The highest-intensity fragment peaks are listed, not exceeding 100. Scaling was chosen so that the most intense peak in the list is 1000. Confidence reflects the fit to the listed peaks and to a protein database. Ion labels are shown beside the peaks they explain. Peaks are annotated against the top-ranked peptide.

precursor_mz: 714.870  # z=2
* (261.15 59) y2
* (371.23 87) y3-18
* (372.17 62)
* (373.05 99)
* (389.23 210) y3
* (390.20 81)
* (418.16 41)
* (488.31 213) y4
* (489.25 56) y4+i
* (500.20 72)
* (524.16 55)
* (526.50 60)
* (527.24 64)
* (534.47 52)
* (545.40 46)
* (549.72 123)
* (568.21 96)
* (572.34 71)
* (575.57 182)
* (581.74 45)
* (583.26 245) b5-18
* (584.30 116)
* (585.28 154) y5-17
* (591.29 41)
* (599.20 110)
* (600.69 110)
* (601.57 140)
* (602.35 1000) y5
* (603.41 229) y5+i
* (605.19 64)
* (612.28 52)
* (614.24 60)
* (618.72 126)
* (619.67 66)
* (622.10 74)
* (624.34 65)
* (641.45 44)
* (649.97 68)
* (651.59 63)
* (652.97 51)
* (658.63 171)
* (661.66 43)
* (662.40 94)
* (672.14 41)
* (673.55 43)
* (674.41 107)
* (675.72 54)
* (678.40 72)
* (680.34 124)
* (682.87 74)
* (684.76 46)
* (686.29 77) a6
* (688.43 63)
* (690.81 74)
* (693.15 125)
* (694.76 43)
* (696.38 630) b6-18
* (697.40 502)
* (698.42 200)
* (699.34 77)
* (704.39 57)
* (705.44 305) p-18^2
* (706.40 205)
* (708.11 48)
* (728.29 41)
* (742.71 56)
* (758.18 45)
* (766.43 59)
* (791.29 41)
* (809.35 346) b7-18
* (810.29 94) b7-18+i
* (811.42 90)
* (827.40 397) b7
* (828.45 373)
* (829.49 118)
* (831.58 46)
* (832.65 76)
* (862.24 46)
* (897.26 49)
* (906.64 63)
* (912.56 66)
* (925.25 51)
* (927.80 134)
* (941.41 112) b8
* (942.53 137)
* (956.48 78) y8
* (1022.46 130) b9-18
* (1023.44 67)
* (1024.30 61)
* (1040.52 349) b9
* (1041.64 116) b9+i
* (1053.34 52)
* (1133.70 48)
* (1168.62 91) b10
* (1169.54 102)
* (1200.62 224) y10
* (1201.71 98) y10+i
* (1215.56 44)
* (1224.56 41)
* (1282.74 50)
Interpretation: EVDEQLINVQNK - 99%
Mods: none
Monoisotopic mass: 1427.7256 Da
Intensity explained: 44%
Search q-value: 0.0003
Residues the ladder does not order: E1-V2, D3-E4, Q5-I7, N11-K12

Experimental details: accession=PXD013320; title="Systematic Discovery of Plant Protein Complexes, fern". Taxon: Ceratopteris richardii. Conditions of this sample: run type: fraction series; material: frond extract; extract: native extract, size exclusion chromatography. The protease here was trypsin. The instrument in this experiment was Orbitrap Fusion. Fragment m/z values are accurate only to about 0.5.